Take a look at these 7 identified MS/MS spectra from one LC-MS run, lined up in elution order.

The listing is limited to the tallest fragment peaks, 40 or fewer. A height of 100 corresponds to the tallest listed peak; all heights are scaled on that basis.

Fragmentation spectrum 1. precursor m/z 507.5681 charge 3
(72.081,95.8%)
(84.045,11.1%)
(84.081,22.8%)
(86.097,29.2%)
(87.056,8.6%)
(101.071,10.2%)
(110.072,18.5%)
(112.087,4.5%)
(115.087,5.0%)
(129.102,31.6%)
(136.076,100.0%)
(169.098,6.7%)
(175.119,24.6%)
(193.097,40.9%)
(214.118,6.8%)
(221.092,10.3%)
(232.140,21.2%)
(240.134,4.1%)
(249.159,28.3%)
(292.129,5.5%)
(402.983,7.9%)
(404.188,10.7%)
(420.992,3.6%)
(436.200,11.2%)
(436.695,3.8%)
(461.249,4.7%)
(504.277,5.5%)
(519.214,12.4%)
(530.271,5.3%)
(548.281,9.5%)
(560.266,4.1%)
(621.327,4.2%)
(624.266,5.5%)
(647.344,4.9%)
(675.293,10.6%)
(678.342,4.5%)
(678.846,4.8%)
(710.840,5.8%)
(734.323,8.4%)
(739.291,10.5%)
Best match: GYAASSLHGDMQQR
Estimated confidence: 0.90
Monoisotopic mass: 1519.6838 Da
Precursor mass error: -0.9 ppm
Intensity explained: 44%
Ions assigned:
84.045 → Imm-Q-NH3
86.097 → Imm-L/I
101.071 → Imm-Q
110.072 → Imm-H
112.087 → Imm-R-NH3
136.076 → Imm-Y
175.119 → y1
193.097 → a2
221.092 → b2
292.129 → b3
519.214 → b6-H2O
734.323 → y6

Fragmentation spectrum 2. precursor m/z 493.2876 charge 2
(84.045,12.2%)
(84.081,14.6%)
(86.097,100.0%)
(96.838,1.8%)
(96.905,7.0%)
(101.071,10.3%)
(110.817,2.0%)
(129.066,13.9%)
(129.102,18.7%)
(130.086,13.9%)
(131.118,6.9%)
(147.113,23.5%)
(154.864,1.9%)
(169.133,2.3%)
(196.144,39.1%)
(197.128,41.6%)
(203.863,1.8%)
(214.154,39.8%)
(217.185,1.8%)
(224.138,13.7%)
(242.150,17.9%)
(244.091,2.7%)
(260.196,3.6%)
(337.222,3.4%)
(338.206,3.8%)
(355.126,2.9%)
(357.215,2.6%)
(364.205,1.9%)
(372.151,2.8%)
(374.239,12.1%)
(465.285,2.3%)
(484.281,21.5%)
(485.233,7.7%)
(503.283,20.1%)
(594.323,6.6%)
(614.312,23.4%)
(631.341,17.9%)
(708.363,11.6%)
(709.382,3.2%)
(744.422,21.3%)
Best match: QILQENLK
Estimated confidence: 0.95
Monoisotopic mass: 984.5604 Da
Precursor mass error: +0.3 ppm
Intensity explained: 77%
Ions assigned:
84.045 → Imm-E-H2O
84.081 → Imm-K-NH3
86.097 → Imm-L/I
101.071 → a1
129.102 → y1-H2O
130.086 → y1-NH3
147.113 → y1
214.154 → a2
224.138 → b2-H2O
242.150 → b2
244.091 → internal EN
260.196 → y2
337.222 → b3-H2O
338.206 → b3-NH3
357.215 → y3-NH3
364.205 → y6-NH3^2+
372.151 → internal QEN
374.239 → y3
465.285 → b4-H2O
484.281 → p-H2O^2+
485.233 → internal LQEN
503.283 → y4
594.323 → b5-H2O
614.312 → y5-NH3
631.341 → y5
708.363 → b6-H2O
744.422 → y6

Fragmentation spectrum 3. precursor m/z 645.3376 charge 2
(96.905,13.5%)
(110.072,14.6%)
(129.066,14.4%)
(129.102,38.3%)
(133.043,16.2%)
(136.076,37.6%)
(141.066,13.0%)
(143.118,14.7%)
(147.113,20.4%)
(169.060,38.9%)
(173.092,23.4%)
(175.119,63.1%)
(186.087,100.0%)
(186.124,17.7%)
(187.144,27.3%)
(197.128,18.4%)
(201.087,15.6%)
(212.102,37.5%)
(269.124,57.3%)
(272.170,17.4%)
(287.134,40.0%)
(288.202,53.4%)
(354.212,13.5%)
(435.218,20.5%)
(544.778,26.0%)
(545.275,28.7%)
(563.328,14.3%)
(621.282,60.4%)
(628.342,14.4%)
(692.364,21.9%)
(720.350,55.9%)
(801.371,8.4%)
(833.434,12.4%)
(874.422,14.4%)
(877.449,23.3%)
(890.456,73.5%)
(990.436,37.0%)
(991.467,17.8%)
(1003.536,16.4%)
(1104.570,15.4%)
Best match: GQTLGIVGESGSGK
Estimated confidence: 0.90
Other candidates: GQTLGLVGESGSGK (0.10)
Monoisotopic mass: 1288.6623 Da
Precursor mass error: -1.3 ppm
Intensity explained: 47%
Ions assigned for the leading candidate:
129.102 → y1-H2O
147.113 → y1
169.060 → b2-NH3
186.087 → b2
186.124 → y2-H2O
269.124 → b3-H2O
287.134 → b3
435.218 → y5
621.282 → y7
720.350 → y8
833.434 → y9
890.456 → y10
1003.536 → y11

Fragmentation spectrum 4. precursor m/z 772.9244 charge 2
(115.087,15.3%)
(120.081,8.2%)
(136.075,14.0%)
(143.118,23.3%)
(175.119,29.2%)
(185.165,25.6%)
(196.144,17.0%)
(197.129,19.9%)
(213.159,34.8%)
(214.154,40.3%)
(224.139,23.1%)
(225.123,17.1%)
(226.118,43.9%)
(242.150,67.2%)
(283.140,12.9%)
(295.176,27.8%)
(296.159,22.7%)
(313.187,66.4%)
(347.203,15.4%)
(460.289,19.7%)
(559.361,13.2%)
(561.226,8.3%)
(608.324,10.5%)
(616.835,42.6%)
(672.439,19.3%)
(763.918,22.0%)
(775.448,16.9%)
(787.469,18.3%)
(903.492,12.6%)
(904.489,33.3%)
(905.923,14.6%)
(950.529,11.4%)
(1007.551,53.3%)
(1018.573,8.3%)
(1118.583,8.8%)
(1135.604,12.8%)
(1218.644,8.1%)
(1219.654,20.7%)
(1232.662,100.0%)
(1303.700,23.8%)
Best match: QLAPQGYDLVLTAR
Estimated confidence: 0.99
Monoisotopic mass: 1543.8358 Da
Precursor mass error: -1.0 ppm
Intensity explained: 80%
Ions assigned:
136.075 → Imm-Y
175.119 → y1
185.165 → internal LV-CO
213.159 → internal LV
214.154 → a2
224.139 → b2-H2O
225.123 → b2-NH3
226.118 → internal PQ
242.150 → b2
283.140 → internal PQG
295.176 → b3-H2O
296.159 → b3-NH3
313.187 → b3
347.203 → y3
460.289 → y4
559.361 → y5
561.226 → internal PQGYD
608.324 → y11-NH3^2+
616.835 → y11^2+
672.439 → y6
763.918 → p-H2O^2+
787.469 → y7
950.529 → y8
1007.551 → y9
1118.583 → y10-NH3
1135.604 → y10
1232.662 → y11
1303.700 → y12

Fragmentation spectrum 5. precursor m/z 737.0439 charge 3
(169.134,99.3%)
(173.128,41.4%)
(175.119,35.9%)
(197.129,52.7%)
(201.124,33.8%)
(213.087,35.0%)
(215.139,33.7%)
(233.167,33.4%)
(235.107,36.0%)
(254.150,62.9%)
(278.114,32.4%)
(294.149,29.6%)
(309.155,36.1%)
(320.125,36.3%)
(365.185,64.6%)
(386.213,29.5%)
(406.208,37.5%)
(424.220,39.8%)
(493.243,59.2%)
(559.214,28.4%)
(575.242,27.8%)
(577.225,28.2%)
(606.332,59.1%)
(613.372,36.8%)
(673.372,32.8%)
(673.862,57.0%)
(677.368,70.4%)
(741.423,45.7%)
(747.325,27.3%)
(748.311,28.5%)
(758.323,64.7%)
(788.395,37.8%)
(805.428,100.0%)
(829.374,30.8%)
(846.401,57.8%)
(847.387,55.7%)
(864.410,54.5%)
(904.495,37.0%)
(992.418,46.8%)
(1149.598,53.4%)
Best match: ETYNSLGVPVGSTVQAIQAM(ox)K
Estimated confidence: 0.90
Monoisotopic mass: 2208.1096 Da
Precursor mass error: +0.1 ppm
Intensity explained: 68%
Ions assigned:
169.134 → internal VP-CO
173.128 → internal SL-CO
197.129 → internal VP
201.124 → internal SL
213.087 → b2-H2O
254.150 → internal GVP
278.114 → internal YN
294.149 → y2
365.185 → y3
493.243 → y4
577.225 → b5-H2O
606.332 → y5
613.372 → y6-CH4SO
673.372 → y13^2+
677.368 → y6
741.423 → y7-CH4SO
747.325 → b7-H2O
748.311 → b7-NH3
788.395 → y7-NH3
805.428 → y7
846.401 → b8-H2O
847.387 → b8-NH3
864.410 → b8
904.495 → y8
1149.598 → y11

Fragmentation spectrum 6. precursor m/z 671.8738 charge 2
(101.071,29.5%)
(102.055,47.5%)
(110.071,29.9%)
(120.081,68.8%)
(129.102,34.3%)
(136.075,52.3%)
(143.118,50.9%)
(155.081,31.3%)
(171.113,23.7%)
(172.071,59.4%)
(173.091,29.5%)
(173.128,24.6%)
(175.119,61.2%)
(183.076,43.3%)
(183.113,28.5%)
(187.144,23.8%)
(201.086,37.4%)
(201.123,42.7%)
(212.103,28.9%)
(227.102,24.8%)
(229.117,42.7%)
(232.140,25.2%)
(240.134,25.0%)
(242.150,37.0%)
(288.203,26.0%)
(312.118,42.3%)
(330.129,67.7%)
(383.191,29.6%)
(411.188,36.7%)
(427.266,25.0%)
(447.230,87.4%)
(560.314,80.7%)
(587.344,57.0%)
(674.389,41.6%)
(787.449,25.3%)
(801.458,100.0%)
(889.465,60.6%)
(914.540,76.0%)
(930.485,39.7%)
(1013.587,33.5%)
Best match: EAEVLQLLSQGR
Estimated confidence: 0.90
Monoisotopic mass: 1341.7252 Da
Precursor mass error: +5.8 ppm
Intensity explained: 54%
Ions assigned:
101.071 → Imm-Q
102.055 → a1
173.091 → a2
173.128 → internal LS-CO
175.119 → y1
183.076 → b2-H2O
183.113 → internal LS-H2O
201.086 → b2
201.123 → internal LS
229.117 → internal EV
232.140 → y2
242.150 → internal LQ
312.118 → b3-H2O
330.129 → b3
411.188 → b4-H2O
447.230 → y4
560.314 → y5
801.458 → y7
914.540 → y8

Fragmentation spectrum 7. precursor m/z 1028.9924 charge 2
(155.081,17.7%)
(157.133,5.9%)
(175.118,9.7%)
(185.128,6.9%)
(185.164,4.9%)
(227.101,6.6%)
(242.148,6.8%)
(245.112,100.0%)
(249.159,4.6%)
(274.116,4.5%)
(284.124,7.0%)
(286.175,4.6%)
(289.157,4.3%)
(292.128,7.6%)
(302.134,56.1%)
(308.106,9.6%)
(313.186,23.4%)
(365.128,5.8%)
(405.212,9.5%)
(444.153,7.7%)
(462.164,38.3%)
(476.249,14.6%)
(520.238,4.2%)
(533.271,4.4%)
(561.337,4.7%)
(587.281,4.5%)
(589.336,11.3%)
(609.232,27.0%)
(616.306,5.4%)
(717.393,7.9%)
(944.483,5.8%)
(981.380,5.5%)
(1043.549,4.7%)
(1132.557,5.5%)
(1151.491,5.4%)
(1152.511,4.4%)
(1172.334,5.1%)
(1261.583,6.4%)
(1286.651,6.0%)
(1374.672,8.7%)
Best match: YGAEYVIESTGLFTTYDK
Estimated confidence: 0.90
Monoisotopic mass: 2055.9677 Da
Precursor mass error: +1.2 ppm
Intensity explained: 30%
Ions assigned:
245.112 → y2-NH3
274.116 → b3-H2O
292.128 → b3
944.483 → y8
1132.557 → y10
1152.511 → b11-H2O
1261.583 → y11
1374.672 → y12

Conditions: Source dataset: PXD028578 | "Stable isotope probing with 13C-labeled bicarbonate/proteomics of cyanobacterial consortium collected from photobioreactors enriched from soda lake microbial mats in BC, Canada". Stable isotope probing with 13C-bicarbonate combined with metaproteomics was used to follow carbon transfer from the cyanobacterium Candidatus Phormidium alkaliphilum to heterotrophic members of an alkaliphilic soda-lake consortium. Cultures from a stirred photobioreactor received 2% 13C bicarbonate under a 16:8 h light:dark cycle. Samples were taken initially and at the end of each day and night over two days. Experimental condition: organism: cyanobacterial consortium (Candidatus Phormidium alkaliphilum with heterotrophic bacteria); material: cell pellet; treatment: 13C-bicarbonate (2% 13C); setting: stirred photobioreactor, 16:8 h light:dark. Enzyme used for proteolysis: trypsin. MS instrument: Q Exactive | fragmentation: HCD.